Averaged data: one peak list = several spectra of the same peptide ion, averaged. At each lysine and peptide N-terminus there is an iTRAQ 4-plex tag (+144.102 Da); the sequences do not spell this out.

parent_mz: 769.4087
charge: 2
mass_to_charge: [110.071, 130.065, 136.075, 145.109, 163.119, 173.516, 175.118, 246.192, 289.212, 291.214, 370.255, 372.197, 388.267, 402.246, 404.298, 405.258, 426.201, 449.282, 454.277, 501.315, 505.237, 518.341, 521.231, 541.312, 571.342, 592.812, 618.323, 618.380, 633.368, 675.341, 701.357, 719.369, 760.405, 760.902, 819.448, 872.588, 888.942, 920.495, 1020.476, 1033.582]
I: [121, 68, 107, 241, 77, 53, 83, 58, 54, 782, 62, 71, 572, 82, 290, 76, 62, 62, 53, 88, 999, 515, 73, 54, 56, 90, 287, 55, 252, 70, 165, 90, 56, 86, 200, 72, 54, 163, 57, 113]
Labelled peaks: y(1) +K 291.214, y(2) +L 404.298, y(3) +N 518.341, y(4) +D 633.368, y(5) +W 819.448, y(6) +T 920.495, y(7) +L 1033.582, b(4) 505.237, b(5) +L 618.323, b(6) +T 719.369, b(8) +WD 1020.476, y(3)-17 501.315, b(3)-18 372.197, b(6)-18 701.357, p-18(2+) 760.405, p-17(2+) 760.902, cleaved tag 145.109
Best candidate: SASDLTWDNLK [near certain, 99%]
Mods: only the fixed ones
Theoretical neutral mass: 1536.8028 Da
Intensity explained: 68%
Order not shown by the fragments: S1-D4

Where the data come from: Organism of origin: Plasmodium falciparum. Fragmentation type: HCD.